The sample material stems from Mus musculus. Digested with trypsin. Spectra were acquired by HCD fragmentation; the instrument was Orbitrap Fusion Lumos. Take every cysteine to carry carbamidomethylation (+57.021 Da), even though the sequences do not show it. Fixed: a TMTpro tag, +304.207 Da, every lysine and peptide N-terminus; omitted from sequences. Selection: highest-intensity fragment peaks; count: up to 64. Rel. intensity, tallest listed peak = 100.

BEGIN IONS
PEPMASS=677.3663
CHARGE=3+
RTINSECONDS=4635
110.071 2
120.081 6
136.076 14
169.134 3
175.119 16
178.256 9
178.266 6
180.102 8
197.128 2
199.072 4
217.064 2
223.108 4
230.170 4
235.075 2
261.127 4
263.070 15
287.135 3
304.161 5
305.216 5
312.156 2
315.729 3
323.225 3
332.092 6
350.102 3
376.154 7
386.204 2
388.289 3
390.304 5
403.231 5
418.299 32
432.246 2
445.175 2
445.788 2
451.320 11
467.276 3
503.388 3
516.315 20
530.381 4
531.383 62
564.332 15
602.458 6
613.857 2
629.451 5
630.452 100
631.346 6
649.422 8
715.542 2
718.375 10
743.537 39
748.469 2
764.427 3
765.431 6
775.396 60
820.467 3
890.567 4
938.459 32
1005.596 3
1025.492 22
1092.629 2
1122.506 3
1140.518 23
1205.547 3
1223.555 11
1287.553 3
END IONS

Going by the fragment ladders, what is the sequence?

From precursor m/z 677.3663 and charge 3+, the neutral mass comes to 2029.077 Da.

y series from the C-terminal end, starting value H2O + H+ (19.018):
y1 175.119: +156.101 = R
y2 304.161: +129.042 = E
y3 403.231: +99.070 = V
y4 516.315: +113.084 = L/I
y5 631.346: +115.031 = D
y6 718.375: +87.029 = S
y7 775.396: +57.021 = G
y8 938.459: +163.063 = Y
y9 1025.492: +87.033 = S
y10 1140.518: +115.026 = D
y11 1287.553: +147.035 = M(+15.99)
Spacing between the final y ion and MH+: 742.53 = an unassigned stretch

We read the b series from the N-terminus, starting from a proton (1.007):
b1 418.299: +417.292 = L/I with the terminal +304.21
b2 531.383: +113.084 = L/I
b3 630.452: +99.069 = V
b4 743.537: +113.085 = L/I
b5 890.567: +147.030 = M(+15.99)
b6 1005.596: +115.029 = D
b7 1092.629: +87.033 = S

The peptide that matches is IIVIM(+15.99)DSYGSDLVER, with a calculated mass of 2029.073 Da. The steps do not tell L from I, so the letters chosen there are not shown by the ladders.

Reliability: confident
Peak labels: 175.119: y1 +R, 304.161: y2 +E, 403.231: y3 +V, 516.315: y4 +L, 631.346: y5 +D, 718.375: y6 +S, 775.396: y7 +G, 938.459: y8 +Y, 1025.492: y9 +S, 1140.518: y10 +D, 1287.553: y11 +M(+15.99), 418.299: b1 +I, 531.383: b2 +I, 630.452: b3 +V, 743.537: b4 +I, 890.567: b5 +M(+15.99), 1005.596: b6 +D, 1092.629: b7 +S, 287.135: y2-NH3, 386.204: y3-NH3, 1122.506: y10-H2O, 1223.555: y11-CH4SO, 390.304: a1, 503.388: a2, 602.458: a3, 715.542: a4, 235.075: internal-M(+15.99)D-CO, 261.127: internal-IM(+15.99), 263.070: internal-M(+15.99)D, 332.092: internal-M(+15.99)DS-H2O, 350.102: internal-M(+15.99)DS, 376.154: internal-IM(+15.99)D, 136.076: imm Y, 305.216: whole tag